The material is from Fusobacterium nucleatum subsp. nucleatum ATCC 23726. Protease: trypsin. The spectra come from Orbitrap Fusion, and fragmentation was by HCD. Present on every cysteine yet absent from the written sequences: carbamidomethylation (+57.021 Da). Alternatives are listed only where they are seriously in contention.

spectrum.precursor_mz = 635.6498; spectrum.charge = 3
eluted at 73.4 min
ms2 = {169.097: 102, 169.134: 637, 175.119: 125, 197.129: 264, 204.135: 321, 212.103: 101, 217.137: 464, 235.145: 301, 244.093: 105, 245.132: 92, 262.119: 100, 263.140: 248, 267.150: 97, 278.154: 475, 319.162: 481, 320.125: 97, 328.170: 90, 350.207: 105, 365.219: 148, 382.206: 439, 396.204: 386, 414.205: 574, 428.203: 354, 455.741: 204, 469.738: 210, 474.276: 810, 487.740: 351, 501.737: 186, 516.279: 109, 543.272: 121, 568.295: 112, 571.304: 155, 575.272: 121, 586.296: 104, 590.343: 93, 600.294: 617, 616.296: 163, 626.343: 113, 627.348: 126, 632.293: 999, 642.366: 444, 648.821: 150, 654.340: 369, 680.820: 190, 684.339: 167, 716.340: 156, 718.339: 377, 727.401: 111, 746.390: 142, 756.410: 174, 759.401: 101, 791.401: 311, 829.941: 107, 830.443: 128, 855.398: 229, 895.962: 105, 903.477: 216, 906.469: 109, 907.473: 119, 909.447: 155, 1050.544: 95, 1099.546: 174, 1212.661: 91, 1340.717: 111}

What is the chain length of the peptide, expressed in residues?
Peptide length = 16 residues.

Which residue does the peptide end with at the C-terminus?
K, lysine.

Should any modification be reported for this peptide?
Yes. Modification entry: oxidation on M3 and oxidation on M6.

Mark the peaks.
y2 = 278.154, y4 = 474.276, y6 = 642.366, y7 = 756.410, y8 = 903.477, y9 = 1050.544, b5 = 571.304, b6 = 718.339, b7 = 855.398, b7++ = 428.203, b8++ = 501.737, b9++ = 575.272, b10++ = 632.293, b11++ = 680.820, b12++ = 716.340, b6-CH4SO = 654.340, b7-CH4SO = 791.401, int PVM = 328.170, int PAPV = 365.219

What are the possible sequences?
* RPM[Oxidation]IGM[Oxidation]HFFNPAPVMK [99%]

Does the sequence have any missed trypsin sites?
It has none.

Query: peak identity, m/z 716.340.
You are looking at b12++ at m/z 716.340, which corresponds to the first 12 residues (RPMIGMHFFNPA), charge 2+.

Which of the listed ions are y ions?
y2, y4, y6, y7, y8 and y9.

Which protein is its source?
3-hydroxyacyl-CoA dehydrogenase, NAD binding domain protein (hbd, D5RAC0), residues 129 to 144.